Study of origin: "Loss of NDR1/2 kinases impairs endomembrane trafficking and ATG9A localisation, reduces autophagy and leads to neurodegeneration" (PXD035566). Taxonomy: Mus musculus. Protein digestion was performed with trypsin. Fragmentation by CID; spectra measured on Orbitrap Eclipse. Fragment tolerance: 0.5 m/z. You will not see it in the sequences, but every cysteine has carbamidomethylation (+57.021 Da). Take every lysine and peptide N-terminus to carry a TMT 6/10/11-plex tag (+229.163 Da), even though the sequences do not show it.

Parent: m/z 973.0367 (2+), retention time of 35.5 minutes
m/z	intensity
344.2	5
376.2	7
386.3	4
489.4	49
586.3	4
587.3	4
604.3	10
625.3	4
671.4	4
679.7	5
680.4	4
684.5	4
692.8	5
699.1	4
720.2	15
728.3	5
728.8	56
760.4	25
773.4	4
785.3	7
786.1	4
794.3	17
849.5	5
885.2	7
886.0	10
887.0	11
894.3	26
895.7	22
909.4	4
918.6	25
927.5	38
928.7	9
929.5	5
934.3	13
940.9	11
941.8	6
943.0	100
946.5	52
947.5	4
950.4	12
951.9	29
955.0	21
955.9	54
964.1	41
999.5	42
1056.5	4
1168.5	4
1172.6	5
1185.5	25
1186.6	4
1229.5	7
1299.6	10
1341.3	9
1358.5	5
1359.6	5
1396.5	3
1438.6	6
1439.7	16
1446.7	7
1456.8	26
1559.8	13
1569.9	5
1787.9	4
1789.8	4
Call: RLGCGPEGERDIK (99%)
Elemental formula: C76[13C]8H143N23[15N]2O25S | Calculated mass: 1944.0617 Da | Precursor mass error: -1.5 ppm | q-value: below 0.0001 | Protein: Protein kinase C beta type (Prkcb, P68404) | Location: 583-595 | Taxon: Mus musculus | Order taken from the database: G3-C4, P6-E7
Ions assigned:
376.2	y1
489.4	y2
604.3	y3
760.4	y4
946.5	y6
1172.6	y8
1229.5	y9
1446.7	y11
1559.8	y12
386.3	b1
773.4	b5
999.5	b7
1056.5	b8
1185.5	b9
671.4	b10^2
1456.8	b11
728.8	b11^2
1569.9	b12
586.3	y3-18
1168.5	b9-17
1438.6	b11-18
1439.7	b11-17
964.1	p-18^2
947.5	y6 13C
1186.6	b9 13C